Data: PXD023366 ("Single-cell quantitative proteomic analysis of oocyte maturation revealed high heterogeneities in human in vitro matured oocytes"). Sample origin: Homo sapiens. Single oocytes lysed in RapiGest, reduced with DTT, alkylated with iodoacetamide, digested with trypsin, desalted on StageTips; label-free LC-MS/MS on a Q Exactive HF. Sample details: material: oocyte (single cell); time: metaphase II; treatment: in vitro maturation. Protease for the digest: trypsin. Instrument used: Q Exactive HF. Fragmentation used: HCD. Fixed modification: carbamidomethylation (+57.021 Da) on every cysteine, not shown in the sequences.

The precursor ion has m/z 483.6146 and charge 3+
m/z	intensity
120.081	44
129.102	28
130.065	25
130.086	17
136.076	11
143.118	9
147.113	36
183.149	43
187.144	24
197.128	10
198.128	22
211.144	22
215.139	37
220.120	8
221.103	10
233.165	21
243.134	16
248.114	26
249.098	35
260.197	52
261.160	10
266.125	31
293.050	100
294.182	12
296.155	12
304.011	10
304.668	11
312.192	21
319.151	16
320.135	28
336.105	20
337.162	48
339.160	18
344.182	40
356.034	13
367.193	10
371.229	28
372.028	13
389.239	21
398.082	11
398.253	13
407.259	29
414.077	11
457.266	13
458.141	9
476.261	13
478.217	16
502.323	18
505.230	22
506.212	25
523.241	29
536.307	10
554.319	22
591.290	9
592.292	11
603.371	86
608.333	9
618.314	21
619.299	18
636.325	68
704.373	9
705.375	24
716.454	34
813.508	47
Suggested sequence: QHAWLPLTIEIK - 99%
Molecular formula: C69H109N17O17
Calculated monoisotopic mass: 1447.8187 Da
Error: +2.2 ppm
Matched intensity: 69%
Cleavages seen: 10 of 11
From protein: T-cell leukemia/lymphoma protein 1A (TCL1A, P56279)
Taxon: Homo sapiens
Fragment ions: 129.102 y1-H2O+ | 130.086 y1-NH3+ | 147.113 y1+ | 183.149 int(LP-CO) | 187.144 int(LT-CO) | 197.128 int(LT-H2O) | 211.144 int(LP) | 215.139 int(LT) | 243.134 int(IE) | 248.114 b2-H2O+ | 249.098 b2-NH3+ | 260.197 y2+ | 266.125 b2+ | 294.182 int(PLT-H2O) | 312.192 int(PLT) | 319.151 b3-H2O+ | 320.135 b3-NH3+ | 337.162 b3+ | 344.182 int(TIE) | 367.193 b6++ | 371.229 y3-H2O+ | 389.239 y3+ | 398.253 y7-H2O++ | 407.259 y7++ | 457.266 int(LTIE) | 502.323 y4+ | 505.230 b4-H2O+ | 506.212 b4-NH3+ | 523.241 b4+ | 554.319 int(PLTIE) | 603.371 y5+ | 608.333 a5+ | 618.314 b5-H2O+ | 619.299 b5-NH3+ | 636.325 b5+ | 716.454 y6+ | 813.508 y7+